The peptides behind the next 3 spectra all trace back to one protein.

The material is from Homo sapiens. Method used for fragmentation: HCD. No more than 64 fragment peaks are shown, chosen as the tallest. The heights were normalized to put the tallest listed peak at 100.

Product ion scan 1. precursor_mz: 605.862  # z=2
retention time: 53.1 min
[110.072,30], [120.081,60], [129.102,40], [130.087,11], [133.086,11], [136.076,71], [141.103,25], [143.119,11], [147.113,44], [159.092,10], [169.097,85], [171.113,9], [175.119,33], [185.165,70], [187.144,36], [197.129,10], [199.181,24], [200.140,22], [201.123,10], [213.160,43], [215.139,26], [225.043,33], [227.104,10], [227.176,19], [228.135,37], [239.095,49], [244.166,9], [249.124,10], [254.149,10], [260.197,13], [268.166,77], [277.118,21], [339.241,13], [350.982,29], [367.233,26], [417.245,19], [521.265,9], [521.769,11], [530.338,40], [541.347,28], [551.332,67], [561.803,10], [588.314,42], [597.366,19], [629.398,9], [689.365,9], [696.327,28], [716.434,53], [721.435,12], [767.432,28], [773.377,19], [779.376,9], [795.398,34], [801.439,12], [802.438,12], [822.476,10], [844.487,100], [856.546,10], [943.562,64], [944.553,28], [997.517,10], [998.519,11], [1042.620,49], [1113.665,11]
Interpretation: PAVVQSVLLER
Certainty: near certain
Alternatives: n/a
Labelled peaks:
m/z 175.12: y1
m/z 417.25: y3
m/z 629.40: y5
m/z 716.43: y6
m/z 844.49: y7
m/z 943.56: y8
m/z 1042.62: y9
m/z 1113.67: y10
m/z 169.10: b2
m/z 268.17: b3
m/z 367.23: b4
m/z 141.10: a2
m/z 339.24: a4

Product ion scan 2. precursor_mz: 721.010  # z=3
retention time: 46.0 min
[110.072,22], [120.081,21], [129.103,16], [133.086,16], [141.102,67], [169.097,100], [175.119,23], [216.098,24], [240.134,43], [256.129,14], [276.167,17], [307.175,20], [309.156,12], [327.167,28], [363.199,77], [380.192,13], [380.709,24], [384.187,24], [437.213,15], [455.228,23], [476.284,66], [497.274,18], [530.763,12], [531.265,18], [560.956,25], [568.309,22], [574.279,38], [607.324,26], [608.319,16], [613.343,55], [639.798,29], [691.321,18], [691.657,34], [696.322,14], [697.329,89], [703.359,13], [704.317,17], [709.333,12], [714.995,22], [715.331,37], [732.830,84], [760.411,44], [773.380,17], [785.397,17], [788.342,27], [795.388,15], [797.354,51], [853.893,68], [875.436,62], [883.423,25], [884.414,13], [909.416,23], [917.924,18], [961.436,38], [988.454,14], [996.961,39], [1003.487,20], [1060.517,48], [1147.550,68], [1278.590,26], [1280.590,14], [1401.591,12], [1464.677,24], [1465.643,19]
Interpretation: APASQLEGEMSGQDFHLSTR
Certainty: near certain
Alternatives: n/a
Labelled peaks:
m/z 175.12: y1
m/z 276.17: y2
m/z 363.20: y3
m/z 476.28: y4
m/z 613.34: y5
m/z 307.18: y5++
m/z 760.41: y6
m/z 380.71: y6++
m/z 875.44: y7
m/z 1060.52: y9
m/z 530.76: y9++
m/z 1147.55: y10
m/z 574.28: y10++
m/z 1278.59: y11
m/z 639.80: y11++
m/z 704.32: y12++
m/z 732.83: y13++
m/z 797.35: y14++
m/z 853.89: y15++
m/z 917.92: y16++
m/z 961.44: y17++
m/z 996.96: y18++
m/z 697.33: y19+++
m/z 169.10: b2
m/z 240.13: b3
m/z 327.17: b4
m/z 455.23: b5
m/z 568.31: b6
m/z 883.42: b9
m/z 1401.59: b14
m/z 788.34: y14-H2O++
m/z 909.42: y16-NH3++
m/z 988.45: y18-NH3++
m/z 309.16: b4-H2O
m/z 437.21: b5-H2O
m/z 141.10: a2
m/z 715.00: parent-H2O+++
m/z 715.33: parent-NH3+++
m/z 216.10: int(SQ)
m/z 256.13: int(PAS)
m/z 384.19: int(PASQ)
m/z 497.27: int(PASQL)
m/z 110.07: immonium H
m/z 120.08: immonium F

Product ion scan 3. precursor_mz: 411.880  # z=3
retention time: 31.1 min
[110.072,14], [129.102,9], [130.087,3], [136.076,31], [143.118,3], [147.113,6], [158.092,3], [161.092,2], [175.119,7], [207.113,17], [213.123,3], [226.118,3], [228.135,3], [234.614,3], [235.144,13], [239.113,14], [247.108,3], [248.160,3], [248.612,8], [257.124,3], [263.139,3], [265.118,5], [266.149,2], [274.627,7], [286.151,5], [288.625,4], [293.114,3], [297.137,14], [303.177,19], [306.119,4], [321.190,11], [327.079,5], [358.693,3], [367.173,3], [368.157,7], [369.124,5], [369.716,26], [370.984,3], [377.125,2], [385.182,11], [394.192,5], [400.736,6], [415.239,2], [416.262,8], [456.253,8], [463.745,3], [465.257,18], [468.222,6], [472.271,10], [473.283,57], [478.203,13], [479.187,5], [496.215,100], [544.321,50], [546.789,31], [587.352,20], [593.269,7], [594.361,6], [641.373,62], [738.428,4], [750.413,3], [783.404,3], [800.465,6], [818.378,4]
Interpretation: HTEQPPAGLGAR
Certainty: very likely
Alternatives: n/a
Labelled peaks:
m/z 175.12: y1
m/z 303.18: y3
m/z 416.26: y4
m/z 473.28: y5
m/z 544.32: y6
m/z 641.37: y7
m/z 321.19: y7++
m/z 738.43: y8
m/z 369.72: y8++
m/z 239.11: b2
m/z 368.16: b3
m/z 496.22: b4
m/z 248.61: b4++
m/z 593.27: b5
m/z 297.14: b5++
m/z 818.38: b8
m/z 158.09: y1-NH3
m/z 286.15: y3-NH3
m/z 456.25: y5-NH3
m/z 478.20: b4-H2O
m/z 479.19: b4-NH3
m/z 288.63: b5-NH3++
m/z 468.22: a4
m/z 226.12: int(QP)
m/z 228.14: int(GLG)
m/z 266.15: int(PPA)
m/z 110.07: immonium H

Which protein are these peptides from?
Probable tubulin polyglutamylase TTLL2 (TTLL2, Q9BWV7).

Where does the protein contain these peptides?
HTEQPPAGLGAR (35-46), PAVVQSVLLER (96-106), APASQLEGEMSGQDFHLSTR (483-502).

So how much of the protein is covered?
43/592 residues (7%).